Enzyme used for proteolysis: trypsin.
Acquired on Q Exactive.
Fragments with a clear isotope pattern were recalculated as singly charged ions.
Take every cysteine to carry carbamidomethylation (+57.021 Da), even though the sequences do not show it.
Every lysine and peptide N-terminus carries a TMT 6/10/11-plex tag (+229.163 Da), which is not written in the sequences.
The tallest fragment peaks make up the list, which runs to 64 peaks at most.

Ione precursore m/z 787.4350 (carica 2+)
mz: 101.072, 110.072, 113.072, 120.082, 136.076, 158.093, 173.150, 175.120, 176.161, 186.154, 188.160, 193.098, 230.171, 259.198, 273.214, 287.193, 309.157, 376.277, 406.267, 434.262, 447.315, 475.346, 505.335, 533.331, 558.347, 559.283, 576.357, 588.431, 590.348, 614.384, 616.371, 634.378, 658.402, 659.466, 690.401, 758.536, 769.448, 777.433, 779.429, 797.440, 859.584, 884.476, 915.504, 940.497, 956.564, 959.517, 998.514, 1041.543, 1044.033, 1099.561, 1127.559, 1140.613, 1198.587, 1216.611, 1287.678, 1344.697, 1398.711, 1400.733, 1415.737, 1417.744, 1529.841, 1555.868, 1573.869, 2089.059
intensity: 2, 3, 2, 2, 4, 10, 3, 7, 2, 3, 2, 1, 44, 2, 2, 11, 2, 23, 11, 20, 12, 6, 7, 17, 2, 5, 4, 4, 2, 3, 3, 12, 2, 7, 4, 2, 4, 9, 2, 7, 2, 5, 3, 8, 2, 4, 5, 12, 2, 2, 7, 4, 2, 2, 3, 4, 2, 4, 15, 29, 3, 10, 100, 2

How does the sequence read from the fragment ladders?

Converting the precursor at m/z 787.4350 (2+) to neutral mass gives 1572.855 Da.

y-ion ladder, read starting at the C-terminus, from H2O plus a proton (19.018):
y1 376.277: +357.259 = K(+229.16)
y2 447.315: +71.038 = A
y3 576.357: +129.042 = E
y4 690.401: +114.044 = N
y5 777.433: +87.032 = S
y6 940.497: +163.064 = Y
y7 1041.543: +101.046 = T
y8 1140.613: +99.070 = V
y9 1287.678: +147.065 = F
Spacing between the final y ion and MH+: 286.18 = G with the terminal +229.16

With a proton (1.007) as the starting point, the b ladder from the N-terminus reads:
b1 287.193: +286.186 = G with the terminal +229.16
b2 434.262: +147.069 = F
b3 533.331: +99.069 = V
b4 634.378: +101.047 = T
b5 797.440: +163.062 = Y
b6 884.476: +87.036 = S
b7 998.514: +114.038 = N
b8 1127.559: +129.045 = E
b9 1198.587: +71.028 = A
Gap between the last b ion and the whole peptide (MH+, less water): 357.27 = K(+229.16)

The matched peptide reads GFVTYSNEAK and has a calculated mass of 1572.855 Da.

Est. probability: 99%
Fragment ions: p (1573.869) | intact tag (230.171) | y1 (376.277) | b2 (434.262) | b3 (533.331) | y2 (447.315) | b4 (634.378) | y7 (1041.543) | a2 (406.267) | b1 (287.193) | y5 (777.433) | y6 (940.497) | b8 (1127.559) | a3 (505.335) | b5 (797.440) | b7 (998.514) | b6 (884.476) | y4 (690.401) | y8 (1140.613) | y3 (576.357) | a5 (769.448) | imm. Y (136.076) | y9 (1287.678) | b4-H2O (616.371) | a8 (1099.561) | b9 (1198.587) | a1 (259.198) | imm. F (120.082) | y3-H2O (558.347) | b5-H2O (779.429)